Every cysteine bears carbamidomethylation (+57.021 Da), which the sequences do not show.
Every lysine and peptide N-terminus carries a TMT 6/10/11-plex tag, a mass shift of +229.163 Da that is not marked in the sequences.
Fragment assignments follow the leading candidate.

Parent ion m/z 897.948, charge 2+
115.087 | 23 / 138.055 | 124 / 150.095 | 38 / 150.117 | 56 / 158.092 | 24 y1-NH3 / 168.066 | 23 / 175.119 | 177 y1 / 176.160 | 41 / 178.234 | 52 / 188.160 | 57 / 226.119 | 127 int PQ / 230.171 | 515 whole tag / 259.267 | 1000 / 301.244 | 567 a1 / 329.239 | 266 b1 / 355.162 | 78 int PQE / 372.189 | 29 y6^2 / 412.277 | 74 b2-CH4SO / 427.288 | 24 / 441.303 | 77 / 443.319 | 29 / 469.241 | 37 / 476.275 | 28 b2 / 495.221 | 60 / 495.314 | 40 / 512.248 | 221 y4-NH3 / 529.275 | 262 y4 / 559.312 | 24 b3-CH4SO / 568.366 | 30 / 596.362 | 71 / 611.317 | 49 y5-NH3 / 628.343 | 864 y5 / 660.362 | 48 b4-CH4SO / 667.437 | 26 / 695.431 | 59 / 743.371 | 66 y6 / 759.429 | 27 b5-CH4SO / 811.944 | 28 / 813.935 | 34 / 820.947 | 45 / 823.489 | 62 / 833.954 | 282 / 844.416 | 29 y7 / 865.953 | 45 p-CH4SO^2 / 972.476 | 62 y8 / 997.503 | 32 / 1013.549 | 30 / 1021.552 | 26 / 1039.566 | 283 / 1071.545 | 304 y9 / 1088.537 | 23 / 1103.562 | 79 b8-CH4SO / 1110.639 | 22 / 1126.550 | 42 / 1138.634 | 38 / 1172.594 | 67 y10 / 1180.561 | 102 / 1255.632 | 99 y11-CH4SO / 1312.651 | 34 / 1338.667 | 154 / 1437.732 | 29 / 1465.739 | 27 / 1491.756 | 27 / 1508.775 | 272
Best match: VM[+15.9949]M[+15.9949]TVQTDVPQER
Confidence: very high
Modified residues: oxidation on M2 and oxidation on M3
Calculated monoisotopic mass: 1793.8855 Da
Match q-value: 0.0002
Source protein: chorismate mutase (aroH, A3F3H0)
Residues: 90-102
Observed mass: 1793.881 Da
Stretches of unproven order: P10-E12

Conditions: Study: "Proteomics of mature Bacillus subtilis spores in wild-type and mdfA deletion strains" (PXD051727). The sample under study is from Bacillus subtilis PY79. Recorded for this sample: strain: PY79; material: mature spores; extract: high pH reversed-phase peptide fraction; fraction: 1. The peptides come from proteins digested with trypsin. The instrument in this experiment was Orbitrap Fusion.